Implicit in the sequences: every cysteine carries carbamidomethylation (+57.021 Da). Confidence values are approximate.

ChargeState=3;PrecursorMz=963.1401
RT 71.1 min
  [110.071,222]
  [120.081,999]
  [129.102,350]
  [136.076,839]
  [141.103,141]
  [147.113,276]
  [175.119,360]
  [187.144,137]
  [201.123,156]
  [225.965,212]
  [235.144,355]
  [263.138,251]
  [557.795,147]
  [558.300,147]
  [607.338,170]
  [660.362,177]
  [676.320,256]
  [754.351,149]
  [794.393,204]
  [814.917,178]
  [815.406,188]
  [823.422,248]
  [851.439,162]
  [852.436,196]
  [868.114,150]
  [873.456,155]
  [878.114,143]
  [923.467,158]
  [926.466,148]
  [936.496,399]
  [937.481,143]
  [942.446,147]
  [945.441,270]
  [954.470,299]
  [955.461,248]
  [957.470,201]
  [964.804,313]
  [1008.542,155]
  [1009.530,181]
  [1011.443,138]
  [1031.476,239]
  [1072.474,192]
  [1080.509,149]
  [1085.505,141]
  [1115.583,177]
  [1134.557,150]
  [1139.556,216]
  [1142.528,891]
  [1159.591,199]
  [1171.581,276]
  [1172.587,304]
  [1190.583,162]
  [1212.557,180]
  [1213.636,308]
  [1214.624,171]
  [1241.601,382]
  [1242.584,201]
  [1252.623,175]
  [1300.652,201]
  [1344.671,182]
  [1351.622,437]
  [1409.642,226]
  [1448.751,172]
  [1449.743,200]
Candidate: LPILHQPADEVMSNTVGMMYQSVAGAK [90%]
Modifications: none; Molecular formula: C125H203N33O39S3; Monoisotopic mass: 2886.4078 Da; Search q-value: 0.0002; Measured neutral mass: 2886.398 Da; Residues whose order the peaks leave open: L1-E10, S13-T15, Q21-A26
Fragment assignments: {"immonium H": 110.071, "y(1)-H2O+": 129.102, "immonium Y": 136.076, "y(1)+": 147.113, "y(2)-NH3+": 201.123, "b(10)++": 557.795, "b(10)++ iso1": 558.300, "b(11)++": 607.338, "y(7)+": 660.362, "b(15)-H2O++": 814.917, "b(15)-NH3++": 815.406, "y(8)+": 823.422, "b(16)++": 873.456, "y(9)+": 954.470, "prec-NH3+++": 957.470, "y(10)+": 1085.505, "y(11)+": 1142.528, "b(11)+": 1213.636, "y(12)+": 1241.601, "b(12)+": 1344.671}

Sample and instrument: Sample organism: Scophthalmus maximus. Conditions of this sample: material: liver lipid droplets; time: 48 hours post-injection; treatment: PBS injection (control). The protein sample was treated with trypsin for digestion. Instrument used: Q Exactive HF. Fragmentation used: HCD.